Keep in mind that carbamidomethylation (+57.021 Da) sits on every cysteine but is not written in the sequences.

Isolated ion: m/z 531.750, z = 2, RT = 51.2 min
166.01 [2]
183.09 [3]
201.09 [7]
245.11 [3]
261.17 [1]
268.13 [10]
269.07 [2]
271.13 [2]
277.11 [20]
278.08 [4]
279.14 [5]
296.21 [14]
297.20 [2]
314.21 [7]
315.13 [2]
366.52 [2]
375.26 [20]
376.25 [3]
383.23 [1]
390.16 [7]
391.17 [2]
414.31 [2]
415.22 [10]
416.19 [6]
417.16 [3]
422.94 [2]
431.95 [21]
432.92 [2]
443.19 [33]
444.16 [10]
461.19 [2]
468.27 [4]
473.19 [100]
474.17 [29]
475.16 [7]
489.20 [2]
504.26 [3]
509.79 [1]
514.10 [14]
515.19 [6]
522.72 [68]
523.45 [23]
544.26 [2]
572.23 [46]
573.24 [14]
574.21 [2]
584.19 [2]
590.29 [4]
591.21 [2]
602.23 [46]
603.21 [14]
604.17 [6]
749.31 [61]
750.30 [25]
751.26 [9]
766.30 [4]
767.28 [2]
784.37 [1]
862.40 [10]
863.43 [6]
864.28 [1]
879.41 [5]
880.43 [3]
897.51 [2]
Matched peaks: 166.01 = y1, 183.09 = b2-H2O, 201.09 = b2, 279.14 = y2, 296.21 = b3-H2O, 314.21 = b3, 375.26 = y6++, 416.19 = y3, 431.95 = y7++, 443.19 = b4-H2O, 444.16 = b4-H2O 13C, 461.19 = b4, 473.19 = y4, 474.17 = y4 13C, 522.72 = p-H2O++, 572.23 = b5-H2O, 573.24 = b5-H2O 13C, 590.29 = b5, 591.21 = b5 13C, 602.23 = y5, 603.21 = y5 13C, 749.31 = y6, 750.30 = y6 13C, 766.30 = b7-H2O, 767.28 = b7-H2O 13C, 784.37 = b7, 862.40 = y7, 863.43 = y7 13C, 879.41 = b8-H2O, 880.43 = b8-H2O 13C, 897.51 = b8
Candidate: EAIFEGHIM[+15.9949]
Assignment confidence: 0.99
Next best: none in contention
PTMs: oxidation on M9; Formula: C47H71N11O15S; Monoisotopic mass: 1061.4852 Da; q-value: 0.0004; Protein match: Phosphoenolpyruvate-protein phosphotransferase (ptsI, P08839); Protein's organism: Escherichia coli; Order not shown by the fragments: E1-A2

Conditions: The biological material was derived from Escherichia coli. The sample: method: C18 nanoLC, Orbitrap Fusion Lumos, positive mode, DDA CID. Cleavage enzyme: trypsin. Fragmentation used: CID. Fragment m/z values are accurate only to about 0.5.